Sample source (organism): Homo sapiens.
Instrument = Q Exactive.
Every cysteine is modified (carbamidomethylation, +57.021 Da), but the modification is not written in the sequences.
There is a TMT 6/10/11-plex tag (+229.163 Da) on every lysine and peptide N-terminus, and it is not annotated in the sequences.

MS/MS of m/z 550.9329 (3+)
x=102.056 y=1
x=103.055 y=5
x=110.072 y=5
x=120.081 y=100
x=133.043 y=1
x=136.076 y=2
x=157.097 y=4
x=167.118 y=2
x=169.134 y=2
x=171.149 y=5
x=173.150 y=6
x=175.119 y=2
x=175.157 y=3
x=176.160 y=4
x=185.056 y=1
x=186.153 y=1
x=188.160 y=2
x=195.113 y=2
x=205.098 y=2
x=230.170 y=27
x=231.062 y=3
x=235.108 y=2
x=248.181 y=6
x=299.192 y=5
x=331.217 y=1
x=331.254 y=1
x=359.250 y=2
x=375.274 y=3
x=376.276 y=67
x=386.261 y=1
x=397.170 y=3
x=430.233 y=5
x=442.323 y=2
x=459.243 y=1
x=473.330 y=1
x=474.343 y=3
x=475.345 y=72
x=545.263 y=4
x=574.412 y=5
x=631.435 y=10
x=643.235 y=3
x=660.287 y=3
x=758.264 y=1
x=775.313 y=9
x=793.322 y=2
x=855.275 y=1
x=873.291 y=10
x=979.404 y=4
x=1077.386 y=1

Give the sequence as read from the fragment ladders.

At charge 3+, a precursor m/z of 550.9329 gives a neutral mass of 1649.777 Da.

Series: y; read from: C-terminus; start: water plus a proton (19.018):
y1 376.276: +357.258 = K(+229.16)
y2 475.345: +99.069 = V
y3 574.412: +99.067 = V
y4 631.435: +57.023 = G
From the last y ion to the intact peptide (MH+): 1019.35 = a stretch that the mass alone does not identify

b series, read from the N-terminus, starting from a proton (1.007):
b1 397.170: +396.163 = S(+79.97) with the terminal +229.16
b3 643.235: +246.065 = maybe D + M; order not shown
b4 758.264: +115.029 = D
b5 873.291: +115.027 = D
b7 1077.386: +204.095 = maybe F + G; order not shown
From the end of the b ladder to the whole peptide (MH+, less water): 555.39 = a stretch that the mass alone does not identify

From b 873.291, y 631.435 and the neutral mass: 147.07 = F

Reading, N- to C-terminus: S(ph)<246.065>DDFGVVK (unresolved stretches are given as masses).

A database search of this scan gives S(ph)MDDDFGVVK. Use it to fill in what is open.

MD accounts for the 246.065 gap (calc. 246.067).
Its calculated mass is 1649.778 Da, and the precursor gives 1649.777.

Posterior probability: 0.99
Assigned peaks: 376.276 [y1], 475.345 [y2], 574.412 [y3], 631.435 [y4], 397.170 [b1], 643.235 [b3], 758.264 [b4], 873.291 [b5], 1077.386 [b7], 359.250 [y1-NH3], 430.233 [b2-H3PO4], 660.287 [b4-H3PO4], 775.313 [b5-H3PO4], 855.275 [b5-H2O], 979.404 [b7-H3PO4], 545.263 [parent-NH3+++], 157.097 [GV internal], 205.098 [FG internal], 231.062 [DD internal], 120.081 [Imm-F], 230.170 [intact tag]